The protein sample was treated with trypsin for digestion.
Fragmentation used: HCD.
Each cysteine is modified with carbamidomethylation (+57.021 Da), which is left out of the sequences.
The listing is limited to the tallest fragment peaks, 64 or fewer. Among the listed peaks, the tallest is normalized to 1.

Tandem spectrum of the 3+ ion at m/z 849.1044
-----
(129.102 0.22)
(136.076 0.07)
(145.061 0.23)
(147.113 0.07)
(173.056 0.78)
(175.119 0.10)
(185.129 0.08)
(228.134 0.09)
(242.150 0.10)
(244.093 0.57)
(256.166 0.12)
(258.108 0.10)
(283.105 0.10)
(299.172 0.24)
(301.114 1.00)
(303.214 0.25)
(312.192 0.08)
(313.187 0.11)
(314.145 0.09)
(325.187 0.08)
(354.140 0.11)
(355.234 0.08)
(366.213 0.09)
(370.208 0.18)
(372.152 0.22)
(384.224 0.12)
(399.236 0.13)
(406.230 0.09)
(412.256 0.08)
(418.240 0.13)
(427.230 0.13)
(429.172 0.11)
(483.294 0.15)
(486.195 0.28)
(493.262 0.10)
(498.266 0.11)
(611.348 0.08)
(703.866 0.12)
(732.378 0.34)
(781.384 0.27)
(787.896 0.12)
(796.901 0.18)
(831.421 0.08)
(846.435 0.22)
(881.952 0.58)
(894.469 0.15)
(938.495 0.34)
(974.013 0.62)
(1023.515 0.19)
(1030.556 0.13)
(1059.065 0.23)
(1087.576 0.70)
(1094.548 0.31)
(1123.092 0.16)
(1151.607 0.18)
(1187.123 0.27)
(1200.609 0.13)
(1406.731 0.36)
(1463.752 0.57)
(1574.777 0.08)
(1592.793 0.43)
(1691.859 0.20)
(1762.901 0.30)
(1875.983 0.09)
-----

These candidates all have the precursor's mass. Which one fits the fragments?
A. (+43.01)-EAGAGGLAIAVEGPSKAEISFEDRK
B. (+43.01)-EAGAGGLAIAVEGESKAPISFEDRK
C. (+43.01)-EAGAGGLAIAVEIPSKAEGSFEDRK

Choose A, (+43.01)-EAGAGGLAIAVEGPSKAEISFEDRK.

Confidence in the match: confident
Peak identities: 301.114 is b3, 173.056 is b1, 1087.576 is y21++, 974.013 is y18++, 881.952 is y16++, 244.093 is b2, 1463.752 is y13, 1592.793 is y14, 1406.731 is y12, 938.495 is y17++, 732.378 is y13++, 1094.548 is y9, 1762.901 is y16, 486.195 is b6, 781.384 is y6, 1187.123 is y24++, 303.214 is y2, 299.172 is int(AGGL), 145.061 is a1, 1059.065 is y20++, 372.152 is b4, 846.435 is y15++, 129.102 is y1-H2O, 1691.859 is y15, 1023.515 is y8, 796.901 is y14++, 1151.607 is y23++, 370.208 is int(GPSK), 1123.092 is y22++, 894.469 is y7, 1030.556 is y19++, 418.240 is y3, 703.866 is y12++, 787.896 is y14-H2O++, 384.224 is int(PSKA), 256.166 is int(AIA), 429.172 is b5, 313.187 is int(PSK), 354.140 is b4-H2O, 283.105 is b3-H2O, 242.150 is int(GLA), 228.134 is int(GGL), 1875.983 is y17, 1574.777 is y14-H2O, 185.129 is int(LA), 355.234 is int(GLAI), 147.113 is y1